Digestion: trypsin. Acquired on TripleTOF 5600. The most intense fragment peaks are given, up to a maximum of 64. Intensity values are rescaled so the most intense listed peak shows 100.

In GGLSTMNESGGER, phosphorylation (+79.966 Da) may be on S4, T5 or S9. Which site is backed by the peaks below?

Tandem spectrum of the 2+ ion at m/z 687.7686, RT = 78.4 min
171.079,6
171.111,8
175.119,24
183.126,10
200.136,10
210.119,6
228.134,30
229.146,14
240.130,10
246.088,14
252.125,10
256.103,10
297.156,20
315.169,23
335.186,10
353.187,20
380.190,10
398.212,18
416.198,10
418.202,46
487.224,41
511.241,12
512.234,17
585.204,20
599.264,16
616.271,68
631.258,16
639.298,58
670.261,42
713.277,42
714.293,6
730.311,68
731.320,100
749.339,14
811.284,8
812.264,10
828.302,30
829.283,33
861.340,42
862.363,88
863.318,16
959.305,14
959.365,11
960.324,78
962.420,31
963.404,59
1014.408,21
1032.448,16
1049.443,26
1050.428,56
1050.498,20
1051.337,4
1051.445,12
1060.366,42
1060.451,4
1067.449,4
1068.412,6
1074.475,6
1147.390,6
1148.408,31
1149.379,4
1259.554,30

The modification resides on S9; written in full, GGLSTMNES(ph)GGER. S9 accounts for y5 at 585.204 and y7 at 828.302, which T5 cannot do. b4 at 315.169, y7 at 828.302 and y9 at 1060.366 can be explained by S9 but not by S4.

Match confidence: very strong
Identified fragments:
m/z 175.119: y1
m/z 200.136: a3
m/z 228.134: b3
m/z 297.156: b4-H2O
m/z 315.169: b4
m/z 418.202: y4
m/z 487.224: y5-H3PO4
m/z 585.204: y5
m/z 616.271: y6-H3PO4
m/z 730.311: y7-H3PO4
m/z 828.302: y7
m/z 861.340: y8-H3PO4
m/z 1049.443: y10-H3PO4
m/z 1060.366: y9
m/z 1147.390: y10